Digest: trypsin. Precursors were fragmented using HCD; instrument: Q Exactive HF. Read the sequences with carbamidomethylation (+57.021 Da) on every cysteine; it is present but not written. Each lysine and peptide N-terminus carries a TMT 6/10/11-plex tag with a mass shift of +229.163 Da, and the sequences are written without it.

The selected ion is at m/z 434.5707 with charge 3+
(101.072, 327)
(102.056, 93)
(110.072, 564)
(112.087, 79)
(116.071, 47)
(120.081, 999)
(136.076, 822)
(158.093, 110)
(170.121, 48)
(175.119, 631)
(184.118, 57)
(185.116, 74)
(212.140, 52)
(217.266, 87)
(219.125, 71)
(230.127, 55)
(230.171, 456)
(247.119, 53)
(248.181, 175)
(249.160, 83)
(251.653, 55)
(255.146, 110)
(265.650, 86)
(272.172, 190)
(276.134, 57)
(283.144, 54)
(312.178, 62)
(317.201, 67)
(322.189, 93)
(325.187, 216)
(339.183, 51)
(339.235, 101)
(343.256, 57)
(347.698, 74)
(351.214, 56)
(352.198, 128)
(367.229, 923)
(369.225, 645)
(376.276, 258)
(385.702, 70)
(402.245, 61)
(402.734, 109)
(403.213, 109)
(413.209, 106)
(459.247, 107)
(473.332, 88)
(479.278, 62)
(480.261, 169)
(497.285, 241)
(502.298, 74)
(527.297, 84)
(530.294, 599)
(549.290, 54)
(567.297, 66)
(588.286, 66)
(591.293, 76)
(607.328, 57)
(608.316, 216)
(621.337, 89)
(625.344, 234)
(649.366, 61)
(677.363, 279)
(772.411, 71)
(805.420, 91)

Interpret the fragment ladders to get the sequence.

The neutral mass of the precursor (m/z 434.5707, 3+) is 1300.690 Da.

y ions in order from the C-terminus, measured from water plus a proton (19.018):
y1 175.119: +156.101 = R
y2 272.172: +97.053 = P
y3 369.225: +97.053 = P
y4 497.285: +128.060 = Q
y5 625.344: +128.059 = Q
y6 772.411: +147.067 = F
Step from the last y ion to MH+: 529.29 = maybe H + Y, or N + W, after taking off the terminal +229.16; order not shown

Take a proton (1.007) as the start and read the b series from the N-terminus:
b1 367.229: +366.222 = H with the terminal +229.16
b2 530.294: +163.065 = Y
b3 677.363: +147.069 = F
b4 805.420: +128.057 = Q

HYFQQPPR, calculated mass 1300.688 Da, is the peptide that was matched.

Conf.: 0.99
Peaks accounted for:
- 175.119: y1 +R
- 272.172: y2 +P
- 369.225: y3 +P
- 185.116: y3²⁺
- 497.285: y4 +Q
- 625.344: y5 +Q
- 772.411: y6 +F
- 367.229: b1 +H
- 184.118: b1²⁺
- 530.294: b2 +Y
- 265.650: b2²⁺
- 677.363: b3 +F
- 339.183: b3²⁺
- 805.420: b4 +Q
- 403.213: b4²⁺
- 158.093: y1-NH3
- 255.146: y2-NH3
- 351.214: y3-H2O
- 352.198: y3-NH3
- 480.261: y4-NH3
- 608.316: y5-NH3
- 339.235: a1
- 502.298: a2
- 649.366: a3
- 276.134: internal-FQ
- 101.072: Q immonium
- 110.072: H immonium
- 112.087: R-NH3 immonium
- 120.081: F immonium
- 136.076: Y immonium
- 230.171: intact tag